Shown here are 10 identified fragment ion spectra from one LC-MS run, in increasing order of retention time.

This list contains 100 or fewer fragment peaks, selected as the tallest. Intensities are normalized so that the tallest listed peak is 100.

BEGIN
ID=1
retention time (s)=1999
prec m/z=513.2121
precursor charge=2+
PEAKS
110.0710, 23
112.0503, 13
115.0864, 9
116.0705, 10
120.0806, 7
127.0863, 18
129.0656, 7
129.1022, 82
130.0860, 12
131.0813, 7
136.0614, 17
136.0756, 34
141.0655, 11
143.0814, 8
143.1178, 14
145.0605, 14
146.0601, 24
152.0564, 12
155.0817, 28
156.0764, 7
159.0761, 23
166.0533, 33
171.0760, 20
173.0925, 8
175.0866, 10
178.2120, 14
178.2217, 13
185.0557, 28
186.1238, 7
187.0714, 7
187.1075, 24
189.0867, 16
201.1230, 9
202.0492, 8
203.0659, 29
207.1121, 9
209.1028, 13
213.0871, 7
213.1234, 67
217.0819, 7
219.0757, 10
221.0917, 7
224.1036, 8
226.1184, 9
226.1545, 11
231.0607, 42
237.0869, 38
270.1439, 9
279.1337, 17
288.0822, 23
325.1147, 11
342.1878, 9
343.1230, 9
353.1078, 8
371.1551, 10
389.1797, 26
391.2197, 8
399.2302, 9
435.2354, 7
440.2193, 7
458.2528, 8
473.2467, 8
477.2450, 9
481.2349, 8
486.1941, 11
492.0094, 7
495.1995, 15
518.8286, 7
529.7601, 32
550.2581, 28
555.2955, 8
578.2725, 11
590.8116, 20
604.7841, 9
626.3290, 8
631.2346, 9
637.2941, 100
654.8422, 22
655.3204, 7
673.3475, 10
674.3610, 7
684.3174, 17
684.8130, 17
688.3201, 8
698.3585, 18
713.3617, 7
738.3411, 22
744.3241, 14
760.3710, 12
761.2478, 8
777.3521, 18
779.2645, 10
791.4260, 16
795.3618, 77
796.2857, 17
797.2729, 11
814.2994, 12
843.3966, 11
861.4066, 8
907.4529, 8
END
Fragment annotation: {"immonium Y": 136.08, "a2": 203.07, "b2": 231.06, "y2": 279.13, "b3": 288.08, "y7-H2O++": 389.18, "y3": 435.24, "y4": 550.26, "y5": 637.29, "y6": 738.34, "y7-H2O": 777.35, "y7": 795.36}
Ranked matches: {"DDGTSDRPY": "99%"}
Mods: none | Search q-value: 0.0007 | Measured neutral mass: 1024.410 Da

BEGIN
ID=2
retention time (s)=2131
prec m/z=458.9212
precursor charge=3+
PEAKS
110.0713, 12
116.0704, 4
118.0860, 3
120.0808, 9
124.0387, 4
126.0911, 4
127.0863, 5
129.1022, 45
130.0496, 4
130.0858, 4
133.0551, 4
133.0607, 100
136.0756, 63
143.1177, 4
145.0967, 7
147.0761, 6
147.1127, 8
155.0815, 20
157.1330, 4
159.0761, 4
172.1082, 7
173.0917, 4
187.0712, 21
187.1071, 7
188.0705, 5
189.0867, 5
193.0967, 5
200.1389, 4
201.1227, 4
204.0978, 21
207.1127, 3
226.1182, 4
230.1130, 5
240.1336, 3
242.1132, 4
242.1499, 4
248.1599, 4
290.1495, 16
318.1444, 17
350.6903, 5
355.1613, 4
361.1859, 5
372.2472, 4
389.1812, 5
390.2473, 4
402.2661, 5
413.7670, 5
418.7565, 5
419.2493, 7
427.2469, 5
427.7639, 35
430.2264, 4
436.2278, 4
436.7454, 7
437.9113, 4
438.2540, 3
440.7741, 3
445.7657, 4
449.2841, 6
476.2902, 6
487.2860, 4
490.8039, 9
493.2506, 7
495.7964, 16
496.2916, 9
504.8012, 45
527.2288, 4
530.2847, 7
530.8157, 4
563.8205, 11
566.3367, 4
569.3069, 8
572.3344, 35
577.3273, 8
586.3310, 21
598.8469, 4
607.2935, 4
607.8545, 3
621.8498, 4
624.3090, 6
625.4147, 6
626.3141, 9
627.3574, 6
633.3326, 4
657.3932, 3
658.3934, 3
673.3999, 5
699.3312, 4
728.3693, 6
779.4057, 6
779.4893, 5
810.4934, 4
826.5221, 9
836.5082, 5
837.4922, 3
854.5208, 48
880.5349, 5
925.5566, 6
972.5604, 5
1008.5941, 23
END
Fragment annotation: {"PG-CO internal": 127.09, "y1": 133.06, "immonium Y": 136.08, "PG internal": 155.08, "y2-NH3": 187.07, "y2": 204.10, "QP internal": 226.12, "QT internal": 230.11, "IQ internal": 242.15, "PGY internal": 318.14, "PGYA internal": 389.18, "b7-H2O++": 418.76, "b7-NH3++": 419.25, "b7++": 427.76, "b8++": 476.29, "b9-H2O++": 495.80, "b9-NH3++": 496.29, "b9++": 504.80, "b10-H2O++": 577.33, "b10++": 586.33, "b11++": 621.85, "b5": 625.41, "a7": 826.52, "b7-H2O": 836.51, "b7-NH3": 837.49, "b7": 854.52, "b9": 1008.59}
Ranked matches: {"KVRIQTQPGYAN": "99%"}
Mods: none | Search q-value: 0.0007 | Measured neutral mass: 1373.742 Da

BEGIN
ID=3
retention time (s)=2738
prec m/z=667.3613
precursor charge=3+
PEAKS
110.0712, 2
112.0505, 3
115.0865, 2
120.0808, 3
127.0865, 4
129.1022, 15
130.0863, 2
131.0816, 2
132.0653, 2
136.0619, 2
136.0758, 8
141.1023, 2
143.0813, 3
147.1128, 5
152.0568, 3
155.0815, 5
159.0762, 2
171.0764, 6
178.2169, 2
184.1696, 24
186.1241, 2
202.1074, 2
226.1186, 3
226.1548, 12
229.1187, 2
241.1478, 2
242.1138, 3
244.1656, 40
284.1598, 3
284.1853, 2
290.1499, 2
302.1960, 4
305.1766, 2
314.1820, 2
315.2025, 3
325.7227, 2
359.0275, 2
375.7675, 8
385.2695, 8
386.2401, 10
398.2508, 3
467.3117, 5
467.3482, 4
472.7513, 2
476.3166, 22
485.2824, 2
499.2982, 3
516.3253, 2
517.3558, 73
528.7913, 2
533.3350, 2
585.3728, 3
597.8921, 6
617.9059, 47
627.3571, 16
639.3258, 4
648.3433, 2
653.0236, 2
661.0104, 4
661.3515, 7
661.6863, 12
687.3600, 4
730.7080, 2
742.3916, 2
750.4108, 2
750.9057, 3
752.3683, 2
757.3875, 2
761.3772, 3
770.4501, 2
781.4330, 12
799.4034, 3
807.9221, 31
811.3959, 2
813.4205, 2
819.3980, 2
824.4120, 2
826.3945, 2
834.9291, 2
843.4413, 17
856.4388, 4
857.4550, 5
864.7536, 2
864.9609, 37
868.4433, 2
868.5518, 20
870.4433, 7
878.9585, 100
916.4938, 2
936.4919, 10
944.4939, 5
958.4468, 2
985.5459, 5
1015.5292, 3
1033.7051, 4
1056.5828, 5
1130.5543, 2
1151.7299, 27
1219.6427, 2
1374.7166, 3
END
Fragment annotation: {"AA-CO internal": 115.09, "b2-NH3++": 127.09, "y1-H2O": 129.10, "y1-NH3": 130.09, "immonium Y": 136.08, "AA internal": 143.08, "y1": 147.11, "PG internal": 155.08, "QP internal": 226.12, "y2-H2O": 226.15, "b4-H2O++": 241.15, "y2": 244.17, "b5-H2O++": 305.18, "b5++": 314.18, "y3": 315.20, "y4": 386.24, "b3": 398.25, "b8++": 472.75, "NTLR internal": 485.28, "b4": 499.30, "y10++": 528.79, "b5": 627.36, "parent-H2O+++": 661.35, "parent-NH3+++": 661.69, "y13++": 687.36, "y14-H2O++": 742.39, "b13++": 750.41, "b13++ isotope": 750.91, "y7": 770.45, "b7": 781.43, "b14-NH3++": 799.40, "b14++": 807.92, "b15-NH3++": 834.93, "b15++": 843.44, "b16-NH3++": 870.44, "b16++": 878.96, "a8": 916.49, "b8": 944.49, "y9": 985.55, "b9": 1015.53, "y10": 1056.58, "y11": 1219.64}
Ranked matches: {"RIQTQPGYANTLRDAAPK": "99%"}
Mods: none | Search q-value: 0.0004 | Measured neutral mass: 1999.062 Da

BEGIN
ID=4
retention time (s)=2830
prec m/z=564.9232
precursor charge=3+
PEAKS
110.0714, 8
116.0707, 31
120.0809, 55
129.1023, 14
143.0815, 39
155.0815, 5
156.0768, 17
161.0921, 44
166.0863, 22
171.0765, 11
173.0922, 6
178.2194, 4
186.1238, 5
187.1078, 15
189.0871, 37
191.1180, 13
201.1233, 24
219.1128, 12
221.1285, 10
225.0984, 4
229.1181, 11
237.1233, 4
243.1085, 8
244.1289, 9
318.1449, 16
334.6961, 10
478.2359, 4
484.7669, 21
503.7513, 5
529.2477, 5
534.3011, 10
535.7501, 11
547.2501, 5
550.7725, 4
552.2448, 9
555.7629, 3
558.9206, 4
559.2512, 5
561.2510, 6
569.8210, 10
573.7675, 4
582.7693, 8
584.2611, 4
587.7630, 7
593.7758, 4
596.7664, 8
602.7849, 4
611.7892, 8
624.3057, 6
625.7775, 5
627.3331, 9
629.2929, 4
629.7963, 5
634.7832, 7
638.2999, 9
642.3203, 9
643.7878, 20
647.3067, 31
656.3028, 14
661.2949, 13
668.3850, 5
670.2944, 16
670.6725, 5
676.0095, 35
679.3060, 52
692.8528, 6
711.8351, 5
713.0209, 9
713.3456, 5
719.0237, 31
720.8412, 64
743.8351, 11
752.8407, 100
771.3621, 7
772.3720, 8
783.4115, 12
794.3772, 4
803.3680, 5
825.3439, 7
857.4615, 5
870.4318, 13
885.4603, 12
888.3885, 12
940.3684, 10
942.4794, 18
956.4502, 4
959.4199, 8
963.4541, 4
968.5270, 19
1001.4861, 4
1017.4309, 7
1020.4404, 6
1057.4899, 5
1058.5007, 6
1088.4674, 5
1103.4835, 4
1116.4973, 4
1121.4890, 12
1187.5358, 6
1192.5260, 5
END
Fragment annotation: {"immonium F": 120.08, "a2": 161.09, "y1": 166.09, "b2-H2O": 171.08, "b2": 189.09, "y2-H2O": 219.11, "y2": 237.12, "b3-H2O": 318.14, "y8++": 478.24, "y9-CH4SO++": 503.75, "y9++": 535.75, "parent-H2O+++": 558.92, "parent-NH3+++": 559.25, "y10-H2O++": 584.26, "y11-CH4SO++": 611.79, "y11-H2O++": 634.78, "y11++": 643.79, "y12-CH4SO++": 647.31, "y12-H2O++": 670.29, "y12++": 679.31, "y13-CH4SO++": 720.84, "y13-H2O++": 743.84, "y13++": 752.84, "y14-CH4SO++": 771.36, "y14++": 803.37}
Ranked matches: {"STFATDDRKEGM(+15.99)TAF": "99%"}
Mods: oxidation on M12 | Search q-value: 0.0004 | Measured neutral mass: 1691.748 Da

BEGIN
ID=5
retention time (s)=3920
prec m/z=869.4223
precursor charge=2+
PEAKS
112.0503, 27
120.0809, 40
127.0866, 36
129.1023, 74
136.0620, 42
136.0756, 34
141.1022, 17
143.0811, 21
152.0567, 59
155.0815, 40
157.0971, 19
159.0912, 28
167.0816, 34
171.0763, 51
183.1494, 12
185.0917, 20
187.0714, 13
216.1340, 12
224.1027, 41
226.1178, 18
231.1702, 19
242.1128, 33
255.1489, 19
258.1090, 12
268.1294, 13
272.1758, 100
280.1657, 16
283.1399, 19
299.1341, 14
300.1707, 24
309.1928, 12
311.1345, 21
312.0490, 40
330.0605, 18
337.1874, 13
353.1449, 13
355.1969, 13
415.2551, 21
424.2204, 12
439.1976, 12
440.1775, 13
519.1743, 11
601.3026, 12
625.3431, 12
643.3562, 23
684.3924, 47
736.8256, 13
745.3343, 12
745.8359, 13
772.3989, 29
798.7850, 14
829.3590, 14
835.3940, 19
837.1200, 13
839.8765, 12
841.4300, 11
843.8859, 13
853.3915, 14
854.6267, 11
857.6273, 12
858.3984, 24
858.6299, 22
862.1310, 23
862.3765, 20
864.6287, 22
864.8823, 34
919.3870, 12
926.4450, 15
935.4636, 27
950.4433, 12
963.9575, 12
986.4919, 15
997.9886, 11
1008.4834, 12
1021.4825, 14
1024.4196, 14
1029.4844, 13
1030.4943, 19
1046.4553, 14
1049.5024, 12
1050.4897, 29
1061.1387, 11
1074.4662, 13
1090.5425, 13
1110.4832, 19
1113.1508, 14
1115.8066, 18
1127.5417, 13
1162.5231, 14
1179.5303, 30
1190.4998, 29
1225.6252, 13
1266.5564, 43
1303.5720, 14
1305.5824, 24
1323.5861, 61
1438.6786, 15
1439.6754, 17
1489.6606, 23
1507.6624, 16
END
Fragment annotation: {"immonium Y": 136.08, "immonium W": 159.09, "SGP-H2O internal": 224.10, "y2": 231.17, "SGP internal": 242.11, "a2": 272.18, "b2": 300.17, "GPSI internal": 355.20, "y4": 415.26, "b5-H2O": 625.34, "b5": 643.36, "b13-H2O++": 745.33, "b13-H2O++ isotope": 745.84, "b6": 772.40, "b7": 935.46, "b8": 1050.49, "b9": 1179.53, "b10": 1266.56, "b11-H2O": 1305.58, "b11": 1323.59, "y13": 1438.68, "y13 isotope": 1439.68, "b13-H2O": 1489.66, "b13": 1507.66}
Ranked matches: {"WISKQEYDESGPSIV": "99%"}
Mods: none | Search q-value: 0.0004 | Measured neutral mass: 1736.830 Da

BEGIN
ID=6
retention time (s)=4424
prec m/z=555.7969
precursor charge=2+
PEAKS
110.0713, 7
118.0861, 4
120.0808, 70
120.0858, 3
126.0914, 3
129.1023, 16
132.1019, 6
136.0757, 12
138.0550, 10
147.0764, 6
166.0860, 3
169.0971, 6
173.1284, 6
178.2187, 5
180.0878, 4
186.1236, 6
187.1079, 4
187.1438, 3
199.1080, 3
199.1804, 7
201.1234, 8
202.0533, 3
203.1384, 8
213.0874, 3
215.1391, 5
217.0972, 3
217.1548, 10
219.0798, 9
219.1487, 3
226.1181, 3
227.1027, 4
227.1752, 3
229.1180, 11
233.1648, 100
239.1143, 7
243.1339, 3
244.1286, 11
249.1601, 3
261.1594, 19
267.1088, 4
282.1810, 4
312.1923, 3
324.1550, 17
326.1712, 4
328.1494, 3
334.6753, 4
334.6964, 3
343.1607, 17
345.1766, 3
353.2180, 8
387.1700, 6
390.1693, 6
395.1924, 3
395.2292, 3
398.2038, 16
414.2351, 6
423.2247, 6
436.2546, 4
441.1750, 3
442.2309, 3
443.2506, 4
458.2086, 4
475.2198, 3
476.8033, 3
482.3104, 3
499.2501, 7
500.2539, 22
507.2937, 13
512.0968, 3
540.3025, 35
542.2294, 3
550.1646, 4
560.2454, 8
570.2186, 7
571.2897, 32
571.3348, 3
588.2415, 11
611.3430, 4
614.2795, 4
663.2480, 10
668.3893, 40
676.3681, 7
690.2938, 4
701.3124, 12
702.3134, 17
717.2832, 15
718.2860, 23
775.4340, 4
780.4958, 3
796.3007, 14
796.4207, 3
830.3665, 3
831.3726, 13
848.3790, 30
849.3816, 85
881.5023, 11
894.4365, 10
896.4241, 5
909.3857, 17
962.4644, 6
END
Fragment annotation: {"y1": 118.09, "y2": 217.15, "b2": 219.08, "b4": 387.17, "b5-CH4SO": 436.25, "y4": 443.25, "b5": 500.25, "b6-CH4SO": 507.29, "y5": 540.30, "b6": 571.29, "y6": 611.34, "b9": 894.44}
Ranked matches: {"AM(+15.99)PALAPPEVV": "90%"}
Mods: oxidation on M2 | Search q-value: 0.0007 | Measured neutral mass: 1109.579 Da
Probable co-eluting peptide: FIFSDTHEL/2 at m/z 554.77, with y1 132.10, b2 261.16, y3 398.20, y4 499.25, y5 614.28, y6 701.31, y7 848.38

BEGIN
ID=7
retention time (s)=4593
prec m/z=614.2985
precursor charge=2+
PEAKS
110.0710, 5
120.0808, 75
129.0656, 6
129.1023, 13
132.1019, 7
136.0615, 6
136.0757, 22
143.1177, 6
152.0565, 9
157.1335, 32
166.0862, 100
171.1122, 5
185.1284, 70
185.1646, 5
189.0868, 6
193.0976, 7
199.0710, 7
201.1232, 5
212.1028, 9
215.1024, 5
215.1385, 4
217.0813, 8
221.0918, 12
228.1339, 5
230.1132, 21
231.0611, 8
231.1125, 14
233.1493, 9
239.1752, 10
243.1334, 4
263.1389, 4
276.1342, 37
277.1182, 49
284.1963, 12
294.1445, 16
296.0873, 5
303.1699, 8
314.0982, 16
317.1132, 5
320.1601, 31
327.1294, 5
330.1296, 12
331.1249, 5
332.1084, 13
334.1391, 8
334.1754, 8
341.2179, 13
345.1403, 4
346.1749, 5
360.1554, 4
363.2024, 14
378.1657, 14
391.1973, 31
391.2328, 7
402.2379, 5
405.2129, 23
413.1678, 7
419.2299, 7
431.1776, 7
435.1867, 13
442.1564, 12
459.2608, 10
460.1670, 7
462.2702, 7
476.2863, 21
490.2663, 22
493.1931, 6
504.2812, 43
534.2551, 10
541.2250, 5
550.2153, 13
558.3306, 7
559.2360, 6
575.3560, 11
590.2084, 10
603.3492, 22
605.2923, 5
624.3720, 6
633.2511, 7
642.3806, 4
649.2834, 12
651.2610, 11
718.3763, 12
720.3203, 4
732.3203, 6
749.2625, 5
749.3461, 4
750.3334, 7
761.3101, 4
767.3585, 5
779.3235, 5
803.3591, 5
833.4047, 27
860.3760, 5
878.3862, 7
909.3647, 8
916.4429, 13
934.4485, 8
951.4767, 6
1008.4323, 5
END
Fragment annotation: {"immonium F": 120.08, "immonium Y": 136.08, "AV-CO internal": 143.12, "a2": 157.13, "y1": 166.09, "AV internal": 171.11, "b2": 185.13, "DT-CO internal": 189.09, "GY-CO internal": 193.10, "DT-H2O internal": 199.07, "TQ-H2O internal": 212.10, "VD internal": 215.10, "DT internal": 217.08, "GY internal": 221.09, "AVG internal": 228.13, "TQ internal": 230.11, "DD internal": 231.06, "YV internal": 263.14, "y2-H2O": 276.13, "y2-NH3": 277.12, "b3": 284.20, "y2": 294.14, "DDT-H2O internal": 314.10, "VGY internal": 320.16, "DTQ-H2O internal": 327.13, "VDD internal": 330.13, "DDT internal": 332.11, "b4": 341.22, "DTQ internal": 345.14, "y3-NH3": 378.17, "AVGY internal": 391.20, "VGYV internal": 419.23, "VDDT internal": 431.18, "GYVD internal": 435.19, "DDTQ internal": 460.17, "a5": 476.29, "y4-NH3": 493.19, "b5": 504.28, "a6": 575.36, "b6": 603.35, "parent-H2O++": 605.29, "b7": 718.38, "b8": 833.40, "b9-H2O": 916.44, "b9": 934.45}
Ranked matches: {"IAVGYVDDTQF": "99%"}
Mods: none | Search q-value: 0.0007 | Measured neutral mass: 1226.582 Da

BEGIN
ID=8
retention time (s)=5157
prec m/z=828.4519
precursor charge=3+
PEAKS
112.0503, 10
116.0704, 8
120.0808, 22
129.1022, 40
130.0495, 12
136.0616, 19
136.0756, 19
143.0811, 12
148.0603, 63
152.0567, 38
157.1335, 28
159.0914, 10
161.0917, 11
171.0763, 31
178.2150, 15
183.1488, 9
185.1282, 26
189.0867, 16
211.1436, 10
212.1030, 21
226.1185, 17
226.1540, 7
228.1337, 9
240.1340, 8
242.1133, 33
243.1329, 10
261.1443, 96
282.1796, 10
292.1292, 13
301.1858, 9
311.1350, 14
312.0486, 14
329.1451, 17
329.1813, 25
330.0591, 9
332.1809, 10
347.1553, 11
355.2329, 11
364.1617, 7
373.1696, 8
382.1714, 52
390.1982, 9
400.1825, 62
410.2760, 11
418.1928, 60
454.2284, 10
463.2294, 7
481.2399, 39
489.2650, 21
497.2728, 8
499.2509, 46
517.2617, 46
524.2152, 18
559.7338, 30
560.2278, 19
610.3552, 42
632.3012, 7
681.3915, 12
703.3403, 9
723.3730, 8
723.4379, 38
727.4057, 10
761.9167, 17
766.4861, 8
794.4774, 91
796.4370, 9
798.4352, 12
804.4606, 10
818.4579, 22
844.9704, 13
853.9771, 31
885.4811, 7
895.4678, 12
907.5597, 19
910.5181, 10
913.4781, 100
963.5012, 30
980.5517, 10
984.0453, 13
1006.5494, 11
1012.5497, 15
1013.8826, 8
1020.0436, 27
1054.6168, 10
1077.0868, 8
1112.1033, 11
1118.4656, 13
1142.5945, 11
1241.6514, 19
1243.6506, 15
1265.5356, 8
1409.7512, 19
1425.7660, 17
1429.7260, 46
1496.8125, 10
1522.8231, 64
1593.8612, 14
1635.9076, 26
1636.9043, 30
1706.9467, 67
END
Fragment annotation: {"y1-H2O": 130.05, "y1": 148.06, "immonium W": 159.09, "a2": 161.09, "b2-H2O": 171.08, "b2": 189.09, "b3-H2O": 242.11, "y2-H2O": 243.13, "y2": 261.14, "PLA internal": 282.18, "AKT internal": 301.19, "b4-H2O": 329.15, "ASAV internal": 329.18, "y3": 332.18, "b4": 347.16, "GILA internal": 355.23, "a5": 390.20, "b5-H2O": 400.18, "PLAK internal": 410.28, "b5": 418.19, "a6": 489.27, "PKDVG internal": 497.27, "b6-H2O": 499.25, "b6": 517.26, "PKDVGI internal": 610.36, "b9": 798.44, "b19++": 963.50, "y18++": 984.05, "b20++": 1020.04, "y10": 1054.62, "b22++": 1112.10, "b12": 1142.59, "b13": 1243.65, "b14": 1429.73}
Ranked matches: {"STASAVPLAKTDTWPKDVGILALE": "99%"}
Mods: none | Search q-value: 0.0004 | Measured neutral mass: 2482.334 Da

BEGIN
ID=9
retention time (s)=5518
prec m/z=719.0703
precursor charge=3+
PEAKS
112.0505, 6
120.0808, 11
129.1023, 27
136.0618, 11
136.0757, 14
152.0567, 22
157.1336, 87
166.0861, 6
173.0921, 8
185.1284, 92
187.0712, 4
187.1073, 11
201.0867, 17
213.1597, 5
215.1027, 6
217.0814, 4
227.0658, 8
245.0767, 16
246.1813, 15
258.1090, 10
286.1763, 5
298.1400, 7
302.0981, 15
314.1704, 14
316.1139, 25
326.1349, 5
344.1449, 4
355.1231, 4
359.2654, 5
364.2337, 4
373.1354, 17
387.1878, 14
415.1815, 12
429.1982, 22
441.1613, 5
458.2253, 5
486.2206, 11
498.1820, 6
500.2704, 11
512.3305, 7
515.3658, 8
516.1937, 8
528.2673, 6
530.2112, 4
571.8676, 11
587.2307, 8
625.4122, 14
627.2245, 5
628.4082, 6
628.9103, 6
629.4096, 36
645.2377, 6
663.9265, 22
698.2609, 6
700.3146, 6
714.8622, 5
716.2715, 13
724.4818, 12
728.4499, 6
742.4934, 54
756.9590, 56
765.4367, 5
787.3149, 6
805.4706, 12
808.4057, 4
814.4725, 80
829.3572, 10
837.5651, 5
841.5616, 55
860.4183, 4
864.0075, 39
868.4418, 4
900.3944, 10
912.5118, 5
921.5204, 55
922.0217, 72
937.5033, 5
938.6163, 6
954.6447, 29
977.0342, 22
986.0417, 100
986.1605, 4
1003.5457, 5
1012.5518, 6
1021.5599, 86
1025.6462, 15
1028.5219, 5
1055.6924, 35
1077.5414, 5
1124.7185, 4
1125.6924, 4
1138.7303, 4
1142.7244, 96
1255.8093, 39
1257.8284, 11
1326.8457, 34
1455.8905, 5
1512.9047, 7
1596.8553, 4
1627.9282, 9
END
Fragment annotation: {"a2": 157.13, "AE-CO internal": 173.09, "b2": 185.13, "GE internal": 187.07, "DV-CO internal": 187.11, "AE internal": 201.09, "LV internal": 213.16, "DV internal": 215.10, "ED-CO internal": 217.08, "ED-H2O internal": 227.07, "ED internal": 245.08, "y2": 246.18, "GEA internal": 258.11, "a3": 286.18, "DGE internal": 302.10, "b3": 314.17, "AED internal": 316.11, "EDV-H2O internal": 326.13, "EDV internal": 344.14, "y3": 359.27, "DGEA internal": 373.14, "AEDV internal": 415.18, "b4": 429.20, "a5": 500.27, "NRLK internal": 512.33, "y4": 515.37, "b5": 528.27, "y10++": 571.87, "y11++": 628.41, "y11++ isotope": 628.91, "y5": 629.41, "y12++": 663.93, "b7": 700.31, "y13++": 728.45, "y6": 742.49, "y14++": 756.96, "y15-H2O++": 805.47, "y15++": 814.47, "b8": 829.36, "y7": 841.56, "y16++": 864.01, "b9": 900.39, "y17-H2O++": 912.51, "y17++": 921.52, "y17++ isotope": 922.02, "y8": 954.64, "y18-H2O++": 977.03, "y18++": 986.04, "y19-H2O++": 1012.55, "y19++": 1021.56, "y9": 1055.69, "y10-H2O": 1124.72, "y10-NH3": 1125.69, "y10": 1142.72, "y11": 1255.81, "y12": 1326.85, "y13": 1455.89, "y14": 1512.90, "y15": 1627.93}
Ranked matches: {"IAEDVDGEALSTLVLNRLKV": "99%"}
Mods: none | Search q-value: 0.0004 | Measured neutral mass: 2154.189 Da

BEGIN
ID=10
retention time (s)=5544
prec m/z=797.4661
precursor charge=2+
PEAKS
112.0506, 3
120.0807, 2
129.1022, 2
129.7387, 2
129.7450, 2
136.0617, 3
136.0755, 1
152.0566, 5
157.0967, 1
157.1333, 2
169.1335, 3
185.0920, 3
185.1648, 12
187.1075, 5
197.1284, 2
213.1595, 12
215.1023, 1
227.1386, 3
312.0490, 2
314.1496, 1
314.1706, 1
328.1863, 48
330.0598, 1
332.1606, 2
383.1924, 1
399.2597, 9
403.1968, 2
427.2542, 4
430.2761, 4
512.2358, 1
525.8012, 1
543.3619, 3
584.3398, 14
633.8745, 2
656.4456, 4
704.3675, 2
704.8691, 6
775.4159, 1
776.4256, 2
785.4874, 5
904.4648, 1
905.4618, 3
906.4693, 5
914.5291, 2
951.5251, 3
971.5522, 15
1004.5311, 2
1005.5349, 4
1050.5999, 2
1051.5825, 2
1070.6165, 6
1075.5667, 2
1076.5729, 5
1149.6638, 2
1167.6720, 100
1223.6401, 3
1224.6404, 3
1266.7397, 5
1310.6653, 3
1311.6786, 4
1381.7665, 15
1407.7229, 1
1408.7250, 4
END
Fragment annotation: {"VG-CO internal": 129.10, "VG internal": 157.10, "VP-CO internal": 169.13, "a2": 185.16, "VD-CO internal": 187.11, "VP internal": 197.13, "b2": 213.16, "VD internal": 215.10, "VDV internal": 314.17, "b3": 328.19, "PVGE internal": 383.19, "a4": 399.26, "b4": 427.25, "y4": 430.28, "PVGEE internal": 512.24, "y5": 543.36, "y11++": 584.34, "y12++": 633.87, "y6": 656.45, "y7": 785.49, "y8": 914.53, "y9": 971.55, "y10": 1070.62, "y11-H2O": 1149.66, "y11": 1167.67, "y12": 1266.74, "y13": 1381.77}
Ranked matches: {"IVDVPVGEELLGRVV": "99%"}
Mods: none | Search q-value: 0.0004 | Measured neutral mass: 1592.918 Da

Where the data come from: Sample source (organism): Homo sapiens. Sample details: extract: HLA-I bound peptides (immunoprecipitation). No enzymatic digestion preceded the measurement of these peptides. The peptide ions were fragmented by HCD; the mass spectrometer was Orbitrap Fusion Lumos.